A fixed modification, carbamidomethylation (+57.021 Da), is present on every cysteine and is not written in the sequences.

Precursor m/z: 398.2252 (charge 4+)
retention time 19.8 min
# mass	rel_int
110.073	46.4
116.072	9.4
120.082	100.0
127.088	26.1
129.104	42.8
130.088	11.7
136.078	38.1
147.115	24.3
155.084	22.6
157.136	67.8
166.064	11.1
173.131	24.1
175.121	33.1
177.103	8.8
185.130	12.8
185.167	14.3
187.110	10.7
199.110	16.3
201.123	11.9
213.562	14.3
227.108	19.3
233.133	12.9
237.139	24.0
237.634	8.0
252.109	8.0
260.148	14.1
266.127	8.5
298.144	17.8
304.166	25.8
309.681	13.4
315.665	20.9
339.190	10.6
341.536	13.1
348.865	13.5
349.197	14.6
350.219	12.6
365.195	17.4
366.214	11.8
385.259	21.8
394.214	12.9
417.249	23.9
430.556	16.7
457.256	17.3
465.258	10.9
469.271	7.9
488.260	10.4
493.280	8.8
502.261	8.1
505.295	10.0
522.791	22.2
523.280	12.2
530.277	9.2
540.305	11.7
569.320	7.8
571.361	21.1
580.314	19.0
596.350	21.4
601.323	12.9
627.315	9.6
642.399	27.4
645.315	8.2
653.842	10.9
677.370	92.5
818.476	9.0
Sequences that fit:
1. AIVHINHQPYLER, secure, 99%
Mods: none
Calculated mass: 1588.8474 Da
Explained intensity: 35%
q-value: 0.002
Taxon: Homo sapiens
Precursor neutral mass: 1588.872 Da
Cleavage: one end was not made by the enzyme
Stretches of unproven order: A1-I2, H4-Q8
Ion assignments: {"y5+": 677.370, "a2+": 157.136, "imm H": 110.073, "imm Y": 136.078, "y1+": 175.121, "y2+": 304.166, "y3+": 417.249, "y4+": 580.314, "internal HIN": 365.195, "b8++": 457.256, "y6-H2O++": 394.214, "b2+": 185.130, "internal IVH": 350.219, "y10++": 653.842, "y5++": 339.190}

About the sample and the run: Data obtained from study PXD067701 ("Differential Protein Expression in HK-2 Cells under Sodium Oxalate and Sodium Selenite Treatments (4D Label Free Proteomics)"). Species sampled: Homo sapiens. Recorded for this sample: strain: HK-2; material: cells; treatment: sodium oxalate. Protein digestion was performed with trypsin. How were the spectra acquired? On Q Exactive, using HCD.